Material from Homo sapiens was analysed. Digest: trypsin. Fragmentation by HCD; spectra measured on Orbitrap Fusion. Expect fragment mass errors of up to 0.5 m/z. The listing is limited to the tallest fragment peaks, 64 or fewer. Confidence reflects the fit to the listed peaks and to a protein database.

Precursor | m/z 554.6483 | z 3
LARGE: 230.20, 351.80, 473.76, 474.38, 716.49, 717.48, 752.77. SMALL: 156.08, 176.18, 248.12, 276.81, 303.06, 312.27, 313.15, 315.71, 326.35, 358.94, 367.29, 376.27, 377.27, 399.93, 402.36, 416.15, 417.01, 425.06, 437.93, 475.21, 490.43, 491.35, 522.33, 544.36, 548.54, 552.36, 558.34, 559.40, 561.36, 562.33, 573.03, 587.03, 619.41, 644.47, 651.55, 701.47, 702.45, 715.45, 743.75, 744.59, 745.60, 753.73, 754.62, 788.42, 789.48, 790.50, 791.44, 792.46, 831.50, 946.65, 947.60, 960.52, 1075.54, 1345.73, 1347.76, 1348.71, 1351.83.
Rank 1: (tmt)-K(tmt)DEDPENK(tmt)
ID confidence: 99%
PTMs: a TMT 6/10/11-plex tag on the N-terminus, a TMT 6/10/11-plex tag on K1 and a TMT 6/10/11-plex tag on K8 | Molecular formula: C63[13C]12H123N14[15N]3O24 | Calculated monoisotopic mass: 1660.9241 Da | Precursor mass error: -0.6 ppm | Bond coverage: 6 of 7 | From protein: Protein Red (IK, Q13123) | Protein positions: 198-205 | Species: Homo sapiens | Neutral mass: 1660.923 Da
Annotation:
351.80 b2^2
358.94 y4^2
376.27 y1
377.27 y1+i
416.15 y5^2 or b3^2
473.76 b4^2
490.43 y2
491.35 y2+i
522.33 b5^2
559.40 a1
587.03 b6^2
619.41 y3
716.49 y4
717.48 y4+i
946.65 b4
947.60 b4+i
960.52 y6
1075.54 y7